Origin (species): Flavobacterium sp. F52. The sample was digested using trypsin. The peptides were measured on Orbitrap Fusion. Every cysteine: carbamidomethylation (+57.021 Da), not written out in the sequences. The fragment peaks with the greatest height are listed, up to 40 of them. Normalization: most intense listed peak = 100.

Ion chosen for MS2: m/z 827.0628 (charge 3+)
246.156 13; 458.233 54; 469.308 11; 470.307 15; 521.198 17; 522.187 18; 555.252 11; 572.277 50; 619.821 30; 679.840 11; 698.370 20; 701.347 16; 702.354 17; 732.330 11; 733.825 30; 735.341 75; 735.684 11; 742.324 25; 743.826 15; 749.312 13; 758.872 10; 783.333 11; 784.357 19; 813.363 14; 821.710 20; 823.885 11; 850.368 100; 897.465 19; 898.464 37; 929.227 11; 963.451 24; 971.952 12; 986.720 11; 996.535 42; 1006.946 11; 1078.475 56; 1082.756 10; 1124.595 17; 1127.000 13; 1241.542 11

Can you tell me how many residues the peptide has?
Peptide length = 22 residues.

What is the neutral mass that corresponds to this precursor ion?
2478.167 Da, from (m/z − 1.00728) × 3.

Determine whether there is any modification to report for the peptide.
No, none to report.

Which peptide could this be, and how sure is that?
LLEINDGAAVQNYDLDYNPDAR
Estimated confidence: almost certain

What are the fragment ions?
m/z 246.156: y2
m/z 458.233: y4
m/z 521.198: int QNYD
m/z 555.252: y5-NH3
m/z 572.277: y5
m/z 698.370: b6
m/z 735.341: y6
m/z 742.324: y12++
m/z 850.368: y7
m/z 897.465: b9
m/z 963.451: y8
m/z 996.535: b10
m/z 1078.475: y9
m/z 1124.595: b11
m/z 1127.000: y20++
m/z 1241.542: y10

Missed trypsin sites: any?
Missed sites: 0.